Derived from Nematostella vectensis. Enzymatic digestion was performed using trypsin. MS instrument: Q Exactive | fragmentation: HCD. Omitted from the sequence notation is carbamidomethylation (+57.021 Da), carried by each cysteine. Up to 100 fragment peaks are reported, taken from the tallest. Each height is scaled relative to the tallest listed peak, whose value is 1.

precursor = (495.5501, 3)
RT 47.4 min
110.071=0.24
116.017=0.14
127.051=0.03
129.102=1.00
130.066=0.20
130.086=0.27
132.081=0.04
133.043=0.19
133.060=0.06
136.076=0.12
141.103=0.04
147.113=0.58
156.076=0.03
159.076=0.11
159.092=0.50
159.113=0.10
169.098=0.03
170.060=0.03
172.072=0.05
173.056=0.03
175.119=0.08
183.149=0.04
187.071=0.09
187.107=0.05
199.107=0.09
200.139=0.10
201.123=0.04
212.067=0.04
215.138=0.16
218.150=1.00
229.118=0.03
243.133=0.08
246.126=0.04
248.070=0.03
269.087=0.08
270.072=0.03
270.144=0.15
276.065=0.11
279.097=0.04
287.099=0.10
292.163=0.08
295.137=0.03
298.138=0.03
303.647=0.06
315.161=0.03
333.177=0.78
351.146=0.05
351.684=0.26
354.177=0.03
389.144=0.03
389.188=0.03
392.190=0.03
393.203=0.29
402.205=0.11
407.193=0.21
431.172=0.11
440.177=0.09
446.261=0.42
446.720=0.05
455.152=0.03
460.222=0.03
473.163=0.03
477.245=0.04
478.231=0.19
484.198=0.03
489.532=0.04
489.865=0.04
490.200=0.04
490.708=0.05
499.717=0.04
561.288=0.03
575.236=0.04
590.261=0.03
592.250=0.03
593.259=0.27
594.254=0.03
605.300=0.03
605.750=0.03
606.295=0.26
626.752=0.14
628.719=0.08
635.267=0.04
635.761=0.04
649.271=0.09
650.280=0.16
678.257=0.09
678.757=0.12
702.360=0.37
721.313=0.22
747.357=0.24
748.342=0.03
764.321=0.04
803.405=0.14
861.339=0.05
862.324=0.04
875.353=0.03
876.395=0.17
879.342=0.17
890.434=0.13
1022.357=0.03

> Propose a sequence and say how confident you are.
KYDADGNDCIDAK, firm

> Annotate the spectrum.
147.11 → y1
218.15 → y2
333.18 → y3
446.26 → y4
606.30 → y5
303.65 → y5++
721.31 → y6
292.16 → b2
407.19 → b3
478.23 → b4
593.26 → b5
650.28 → b6
764.32 → b7
879.34 → b8
440.18 → b8++
129.10 → y1-H2O
130.09 → y1-NH3
200.14 → y2-H2O
201.12 → y2-NH3
315.16 → y3-H2O
295.14 → y5-NH3++
875.35 → y8-NH3
389.19 → b3-H2O
460.22 → b4-H2O
575.24 → b5-H2O
861.34 → b8-H2O
862.32 → b8-NH3
431.17 → b8-H2O++
1022.36 → b9-NH3
489.87 → parent-NH3+++
159.08 → DA-CO internal
172.07 → GN internal
173.06 → DG internal
187.07 → DA internal
229.12 → ID internal
248.07 → DC-CO internal
276.07 → DC internal
279.10 → YD internal
287.10 → DGN internal
133.04 → immonium C(cam)
136.08 → immonium Y
490.20 → parent-NH3+++ iso1

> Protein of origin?
EF-hand domain-containing protein (NEMVEDRAFT_v1g236565, A7RRJ5), residues 33 to 45.

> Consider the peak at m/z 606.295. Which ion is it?
m/z 606.295 is labelled y5, which refers to the last 5 residues (CIDAK), charge 1+.

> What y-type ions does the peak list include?
y1, y2, y3, y4, y5 and y6.

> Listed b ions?
b2, b3, b4, b5, b6, b7 and b8.